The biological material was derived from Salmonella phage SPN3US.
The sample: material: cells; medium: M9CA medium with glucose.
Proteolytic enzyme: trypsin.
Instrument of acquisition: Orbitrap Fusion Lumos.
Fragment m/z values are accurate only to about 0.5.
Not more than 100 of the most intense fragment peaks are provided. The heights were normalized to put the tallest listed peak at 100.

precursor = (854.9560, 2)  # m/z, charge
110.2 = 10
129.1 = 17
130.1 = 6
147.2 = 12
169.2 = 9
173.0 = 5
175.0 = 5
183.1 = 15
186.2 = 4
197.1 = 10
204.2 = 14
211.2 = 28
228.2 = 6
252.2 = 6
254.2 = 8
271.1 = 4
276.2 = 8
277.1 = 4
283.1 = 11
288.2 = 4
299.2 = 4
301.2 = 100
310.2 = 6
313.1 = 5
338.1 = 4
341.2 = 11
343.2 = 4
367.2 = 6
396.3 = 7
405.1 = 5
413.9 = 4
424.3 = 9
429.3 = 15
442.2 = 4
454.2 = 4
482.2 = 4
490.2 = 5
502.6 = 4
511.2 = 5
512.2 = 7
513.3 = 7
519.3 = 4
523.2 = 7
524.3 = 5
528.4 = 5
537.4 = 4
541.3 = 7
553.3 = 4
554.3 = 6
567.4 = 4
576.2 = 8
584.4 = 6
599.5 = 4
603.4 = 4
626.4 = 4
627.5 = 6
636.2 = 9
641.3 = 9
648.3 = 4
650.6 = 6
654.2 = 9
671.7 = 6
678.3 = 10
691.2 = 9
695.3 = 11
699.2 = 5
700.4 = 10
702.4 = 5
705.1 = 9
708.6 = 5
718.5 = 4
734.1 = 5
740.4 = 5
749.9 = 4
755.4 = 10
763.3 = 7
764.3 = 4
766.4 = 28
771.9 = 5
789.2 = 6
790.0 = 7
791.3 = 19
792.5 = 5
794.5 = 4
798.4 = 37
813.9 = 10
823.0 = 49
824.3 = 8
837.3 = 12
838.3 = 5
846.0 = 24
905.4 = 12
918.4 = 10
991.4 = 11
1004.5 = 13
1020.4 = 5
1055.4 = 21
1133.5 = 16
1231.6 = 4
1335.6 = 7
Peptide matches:
- IPVGSTVHNVEM[Oxidation]KPGK | confident, 99%
PTMs: oxidation on M12
Theoretical neutral mass: 1707.8978 Da
Error: -0.2 ppm
Share of listed intensity explained: 47%
Bonds covered: 14 of 15
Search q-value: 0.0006
Precursor neutral mass: 1707.897 Da
Peak assignments: 147.2: y1, 204.2: y2, 301.2: y3, 429.3: y4, 576.2: y5, 918.4: y8, 1055.4: y9, 700.4: y13²⁺, 798.4: y15²⁺, 211.2: b2, 310.2: b3, 367.2: b4, 454.2: b5, 654.2: b7, 791.3: b8, 905.4: b9, 1004.5: b10, 1133.5: b11, 129.1: y1-H2O, 283.1: y3-H2O, 537.4: b6-H2O, 636.2: b7-H2O, 183.1: a2, 626.4: a7, 705.1: y6 or b13²⁺, 846.0: precursor-H2O²⁺, 110.2: imm. H